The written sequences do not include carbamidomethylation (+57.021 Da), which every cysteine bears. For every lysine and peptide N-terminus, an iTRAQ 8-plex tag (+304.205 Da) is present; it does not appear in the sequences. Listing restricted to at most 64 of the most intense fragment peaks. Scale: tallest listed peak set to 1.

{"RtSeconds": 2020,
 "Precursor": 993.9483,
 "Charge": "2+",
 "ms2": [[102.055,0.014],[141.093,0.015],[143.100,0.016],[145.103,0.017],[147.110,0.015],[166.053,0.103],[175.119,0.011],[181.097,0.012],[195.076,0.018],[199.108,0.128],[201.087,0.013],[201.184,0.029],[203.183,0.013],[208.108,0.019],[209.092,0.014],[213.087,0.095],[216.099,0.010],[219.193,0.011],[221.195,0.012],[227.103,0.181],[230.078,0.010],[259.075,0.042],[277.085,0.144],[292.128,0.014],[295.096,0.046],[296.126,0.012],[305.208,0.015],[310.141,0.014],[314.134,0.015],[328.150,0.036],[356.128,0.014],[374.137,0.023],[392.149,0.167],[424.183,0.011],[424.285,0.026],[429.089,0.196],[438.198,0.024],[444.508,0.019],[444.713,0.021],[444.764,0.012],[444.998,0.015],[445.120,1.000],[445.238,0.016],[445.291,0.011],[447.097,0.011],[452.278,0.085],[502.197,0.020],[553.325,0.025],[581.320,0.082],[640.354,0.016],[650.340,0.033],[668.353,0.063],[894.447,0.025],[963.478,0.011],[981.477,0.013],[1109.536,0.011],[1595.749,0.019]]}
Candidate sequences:
* FESPESQASAEQPEM[+15.9949] | 99%
Mods: oxidation on M15
Theoretical neutral mass: 1985.8831 Da
Intensity explained: 33%
Cleavages seen: 9 of 14
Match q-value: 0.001
Residues whose order the peaks leave open: P4-E5, A8-Q12
Peaks accounted for:
m/z 102.055: imm(E)
m/z 166.053: y1
m/z 277.085: y2-H2O
m/z 295.096: y2
m/z 296.126: internal-ESP-H2O
m/z 305.208: whole tag
m/z 314.134: internal-ESP
m/z 328.150: y3-CH4SO
m/z 374.137: y3-H2O
m/z 392.149: y3
m/z 424.285: a1
m/z 452.278: b1
m/z 502.197: y4-H2O
m/z 553.325: a2
m/z 581.320: b2
m/z 640.354: a3
m/z 650.340: b3-H2O
m/z 668.353: b3
m/z 894.447: b5
m/z 963.478: b6-H2O
m/z 981.477: b6
m/z 1109.536: b7
m/z 1595.749: b12

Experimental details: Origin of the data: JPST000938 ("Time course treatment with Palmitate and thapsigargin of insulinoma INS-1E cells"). The sample was obtained from Rattus rattus. Sample conditions: material: INS-1E insulinoma cells; strain: INS-1E. Proteolytic enzyme: trypsin. Fragmentation by HCD; spectra measured on LTQ Orbitrap Velos.